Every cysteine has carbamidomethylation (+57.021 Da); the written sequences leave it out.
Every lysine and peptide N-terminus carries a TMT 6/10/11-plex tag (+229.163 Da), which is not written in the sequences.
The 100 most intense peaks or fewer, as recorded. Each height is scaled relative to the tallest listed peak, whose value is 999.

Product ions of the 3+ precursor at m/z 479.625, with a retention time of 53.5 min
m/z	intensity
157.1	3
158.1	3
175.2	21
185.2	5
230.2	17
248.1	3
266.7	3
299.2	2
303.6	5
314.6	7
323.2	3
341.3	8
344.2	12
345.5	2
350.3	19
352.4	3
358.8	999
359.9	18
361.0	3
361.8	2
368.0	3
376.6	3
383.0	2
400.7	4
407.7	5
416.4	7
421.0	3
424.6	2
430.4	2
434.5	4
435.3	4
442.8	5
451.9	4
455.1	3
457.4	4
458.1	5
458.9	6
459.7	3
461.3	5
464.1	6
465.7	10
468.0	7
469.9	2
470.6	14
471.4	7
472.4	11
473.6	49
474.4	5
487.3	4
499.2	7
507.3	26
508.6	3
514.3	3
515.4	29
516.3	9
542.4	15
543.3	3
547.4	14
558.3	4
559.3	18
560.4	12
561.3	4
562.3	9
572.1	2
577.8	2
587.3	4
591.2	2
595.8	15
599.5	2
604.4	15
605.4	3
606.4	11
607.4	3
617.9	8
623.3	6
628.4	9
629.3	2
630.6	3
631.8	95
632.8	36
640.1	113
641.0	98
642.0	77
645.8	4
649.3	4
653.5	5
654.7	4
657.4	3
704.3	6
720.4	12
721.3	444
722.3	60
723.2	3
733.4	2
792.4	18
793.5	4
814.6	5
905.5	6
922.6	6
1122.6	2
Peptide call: NYVDALKR
P(correct): 99%
Modifications: only the fixed ones
Explained intensity: 67%
Bond coverage: 3 of 7
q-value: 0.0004
From protein: Rho guanine nucleotide exchange factor 10 (ARHGEF10, O15013)
Protein positions: 435-442
Taxon: Homo sapiens
Neutral mass: 1435.853 Da
Order taken from the database: N1-Y2, V3-D4, A5-K7
Assigned peaks: 175.2 (y1) | 358.8 (y4²⁺) | 473.6 (p-H2O³⁺) | 507.3 (b2) | 515.4 (y2-NH3) | 516.3 (y2-NH3 iso1) | 631.8 (b7²⁺) | 721.3 (b4) | 722.3 (b4 iso1)

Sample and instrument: The sample under study is from Homo sapiens. Recorded for this sample: fraction: 17. Protease for the digest: trypsin. For these measurements the instrument was Orbitrap Fusion Lumos and fragmentation was done by CID. Fragment masses are of low resolution, good to about 0.5 m/z.